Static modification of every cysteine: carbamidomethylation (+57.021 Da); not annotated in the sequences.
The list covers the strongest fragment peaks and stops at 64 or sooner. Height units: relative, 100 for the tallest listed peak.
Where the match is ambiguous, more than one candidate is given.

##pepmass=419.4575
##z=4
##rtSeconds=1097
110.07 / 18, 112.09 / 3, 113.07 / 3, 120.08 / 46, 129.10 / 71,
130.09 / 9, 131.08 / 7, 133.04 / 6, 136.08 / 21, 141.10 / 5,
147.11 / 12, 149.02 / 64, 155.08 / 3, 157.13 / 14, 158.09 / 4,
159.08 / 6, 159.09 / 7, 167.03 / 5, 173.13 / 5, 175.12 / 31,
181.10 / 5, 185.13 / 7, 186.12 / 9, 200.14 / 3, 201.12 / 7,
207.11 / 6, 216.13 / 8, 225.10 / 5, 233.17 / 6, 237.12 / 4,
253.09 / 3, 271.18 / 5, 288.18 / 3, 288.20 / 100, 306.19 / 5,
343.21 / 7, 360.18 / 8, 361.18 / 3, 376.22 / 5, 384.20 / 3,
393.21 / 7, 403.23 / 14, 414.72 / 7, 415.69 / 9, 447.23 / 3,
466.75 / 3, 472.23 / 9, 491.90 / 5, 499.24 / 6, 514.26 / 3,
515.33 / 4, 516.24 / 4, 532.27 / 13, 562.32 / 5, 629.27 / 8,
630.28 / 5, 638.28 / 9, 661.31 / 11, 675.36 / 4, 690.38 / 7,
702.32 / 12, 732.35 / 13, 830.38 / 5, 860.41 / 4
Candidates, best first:
  IASKYDHQAEEDLR - almost certain
Calculated mass: 1673.8009 Da
Mass error: -0.0 ppm
Explained intensity: 43%
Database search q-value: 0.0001
Organism: Homo sapiens
Measured neutral mass: 1673.801 Da
Peaks accounted for:
175.12  y(1)
288.20  y(2)
403.23  y(3)
532.27  y(4)
661.31  y(5)
732.35  y(6)
860.41  y(7)
499.24  y(8)^2
185.13  b(2)
472.23  b(8)^2
158.09  y(1)-17
271.18  y(2)-17
514.26  y(4)-18
157.13  a(2)
131.08  internal AS-28
159.08  internal AS
216.13  internal SK
225.10  internal DH-28
253.09  internal DH
110.07  immonium H
112.09  immonium R-17
136.08  immonium Y

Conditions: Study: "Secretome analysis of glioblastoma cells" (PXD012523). Sample origin: Homo sapiens. Sample details: strain: LN308 glioblastoma cell line; material: conditioned medium (secretome); medium: serum-free DMEM; extract: ethanol-precipitated proteins, tryptic digest. Proteolytic enzyme: trypsin. Recorded with HCD fragmentation (instrument: Q Exactive).